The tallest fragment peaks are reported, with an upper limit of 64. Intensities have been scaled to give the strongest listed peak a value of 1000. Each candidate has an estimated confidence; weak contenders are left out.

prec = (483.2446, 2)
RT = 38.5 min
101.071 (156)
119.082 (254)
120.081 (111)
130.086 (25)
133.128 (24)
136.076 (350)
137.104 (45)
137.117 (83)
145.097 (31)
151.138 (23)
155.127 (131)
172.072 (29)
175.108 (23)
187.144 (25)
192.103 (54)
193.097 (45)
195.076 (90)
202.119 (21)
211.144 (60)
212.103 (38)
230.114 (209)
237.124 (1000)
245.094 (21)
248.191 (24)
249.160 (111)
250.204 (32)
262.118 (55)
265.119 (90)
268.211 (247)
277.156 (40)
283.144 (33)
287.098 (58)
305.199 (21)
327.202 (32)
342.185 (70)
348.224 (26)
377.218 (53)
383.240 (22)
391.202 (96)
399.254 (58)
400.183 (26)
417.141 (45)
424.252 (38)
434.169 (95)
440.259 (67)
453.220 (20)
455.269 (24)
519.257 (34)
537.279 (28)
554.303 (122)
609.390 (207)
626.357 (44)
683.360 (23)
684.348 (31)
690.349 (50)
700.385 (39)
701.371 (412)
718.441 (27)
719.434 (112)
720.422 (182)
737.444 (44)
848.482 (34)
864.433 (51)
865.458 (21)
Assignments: 155.127 y1 +K[Label:13C(6)15N(2)], 268.211 y2 +L, 383.240 y3 +D, 440.259 y4 +G, 554.303 y5 +N, 701.371 y6 +F, 864.433 y7 +Y, 265.119 b2 +TY, 137.117 y1-H2O, 537.279 y5-NH3, 683.360 y6-H2O, 684.348 y6-NH3, 342.185 y6-H2O²⁺, 237.124 a2, 172.072 NG internal, 262.118 FN internal, 287.098 NGD internal, 400.183 NGDL internal, 434.169 FNGD internal, 120.081 imm F, 136.076 imm Y
Candidate sequences: {"TYFNGDLK[Label:13C(6)15N(2)]": "very strong"}
Modifications: a heavy SILAC label on K8 | Chemical formula: C38[13C]6H64N8[15N]2O14 | Bonds covered: 7 of 7 | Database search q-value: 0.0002 | Precursor neutral mass: 964.475 Da

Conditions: This sample is of Homo sapiens origin. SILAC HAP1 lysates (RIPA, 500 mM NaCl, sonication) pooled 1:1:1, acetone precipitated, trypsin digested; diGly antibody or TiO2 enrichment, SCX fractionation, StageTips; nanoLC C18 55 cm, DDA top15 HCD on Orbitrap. The sample: strain: HAP1; material: cells; dose: 5 µM; time: 4 hours; extract: diGly (ubiquitin remnant) peptide enrichment. Protease for the digest: trypsin. Fragmentation by HCD; spectra measured on Q Exactive Plus.